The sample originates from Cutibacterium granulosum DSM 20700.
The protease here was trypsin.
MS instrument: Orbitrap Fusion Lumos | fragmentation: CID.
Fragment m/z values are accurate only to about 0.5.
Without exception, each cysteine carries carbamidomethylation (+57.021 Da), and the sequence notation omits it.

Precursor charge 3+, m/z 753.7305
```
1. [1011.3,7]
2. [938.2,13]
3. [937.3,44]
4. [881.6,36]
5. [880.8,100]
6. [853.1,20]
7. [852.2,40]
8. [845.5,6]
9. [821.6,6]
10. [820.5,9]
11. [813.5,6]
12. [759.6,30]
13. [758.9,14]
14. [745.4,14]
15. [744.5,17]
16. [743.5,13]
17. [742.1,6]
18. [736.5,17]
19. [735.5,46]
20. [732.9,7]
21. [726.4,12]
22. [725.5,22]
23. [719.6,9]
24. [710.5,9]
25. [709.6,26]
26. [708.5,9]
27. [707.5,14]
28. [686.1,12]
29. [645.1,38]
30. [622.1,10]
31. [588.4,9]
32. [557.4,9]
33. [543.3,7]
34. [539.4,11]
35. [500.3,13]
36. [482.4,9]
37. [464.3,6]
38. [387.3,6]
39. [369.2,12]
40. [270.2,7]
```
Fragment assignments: y(17) 2+ at 880.8, y(18) 2+ at 937.3, y(16) 2+ at 852.2, y(13) 2+ at 645.1, b(7)-H2O at 725.5, y(15) 2+ at 758.9, b(5) at 500.3, b(7) at 743.5, b(4)-H2O at 369.2, b(7)-H2O isotope at 726.4, b(6)-H2O at 539.4, b(6) at 557.4, b(5)-H2O at 482.4, b(3)-H2O at 270.2, y(9) at 813.5, b(4) at 387.3
Suggested sequence: VSTVIGWPMPHLQGSASVHGAK
Probability: 0.90
Mods: none
Chemical formula: C101H159N29O28S
Calculated monoisotopic mass: 2258.1630 Da
Error: +2.9 ppm
Bond coverage: 6 of 21
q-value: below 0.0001
Measured neutral mass: 2258.170 Da
Residues whose order the peaks leave open: V1-V4, P8-M9, P10-Q13, G14-K22